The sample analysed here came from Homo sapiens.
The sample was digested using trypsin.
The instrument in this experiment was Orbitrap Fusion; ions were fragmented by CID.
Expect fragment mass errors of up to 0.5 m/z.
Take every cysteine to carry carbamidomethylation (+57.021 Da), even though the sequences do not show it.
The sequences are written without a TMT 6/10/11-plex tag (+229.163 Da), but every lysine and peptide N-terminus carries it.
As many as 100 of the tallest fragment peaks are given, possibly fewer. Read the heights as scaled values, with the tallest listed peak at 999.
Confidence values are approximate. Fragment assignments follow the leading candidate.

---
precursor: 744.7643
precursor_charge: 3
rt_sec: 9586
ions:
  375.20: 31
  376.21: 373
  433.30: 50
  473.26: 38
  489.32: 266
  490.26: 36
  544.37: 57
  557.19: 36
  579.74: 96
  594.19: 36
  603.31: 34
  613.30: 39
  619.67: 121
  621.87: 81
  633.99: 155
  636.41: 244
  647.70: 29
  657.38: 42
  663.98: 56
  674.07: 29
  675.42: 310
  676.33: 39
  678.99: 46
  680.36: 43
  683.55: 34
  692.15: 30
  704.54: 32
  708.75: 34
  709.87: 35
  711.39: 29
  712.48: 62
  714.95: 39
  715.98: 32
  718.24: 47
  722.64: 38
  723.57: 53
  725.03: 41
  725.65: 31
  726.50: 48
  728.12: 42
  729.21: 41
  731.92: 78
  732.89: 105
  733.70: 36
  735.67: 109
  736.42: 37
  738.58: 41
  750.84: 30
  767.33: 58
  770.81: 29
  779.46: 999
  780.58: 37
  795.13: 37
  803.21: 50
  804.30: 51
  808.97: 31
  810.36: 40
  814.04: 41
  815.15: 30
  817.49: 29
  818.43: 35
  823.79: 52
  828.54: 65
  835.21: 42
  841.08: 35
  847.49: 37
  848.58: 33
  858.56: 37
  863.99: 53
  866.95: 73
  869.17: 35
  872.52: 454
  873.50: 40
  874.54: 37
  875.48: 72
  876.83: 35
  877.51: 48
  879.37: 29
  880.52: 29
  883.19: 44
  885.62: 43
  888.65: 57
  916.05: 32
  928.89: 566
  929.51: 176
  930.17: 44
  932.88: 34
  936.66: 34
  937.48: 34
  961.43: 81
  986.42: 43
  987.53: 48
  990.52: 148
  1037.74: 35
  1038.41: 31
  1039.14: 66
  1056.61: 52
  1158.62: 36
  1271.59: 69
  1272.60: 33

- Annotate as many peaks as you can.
  779.46: b13(2+)
928.89: b15(2+)
872.52: b14(2+)
376.21: y1
675.42: y3
489.32: y2
636.41: b10(2+)
990.52: b7
579.74: b9(2+)
621.87: y9(2+)
961.43: y6
875.48: b6
1271.59: b10
1056.61: y7-H2O
676.33: y3 iso1
1158.62: b9
490.26: y2 iso1
1272.60: b10 iso1

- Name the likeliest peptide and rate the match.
  1) YVLQAADPAISQAWIK (near certain, 99%)

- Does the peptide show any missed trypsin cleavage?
  No, none.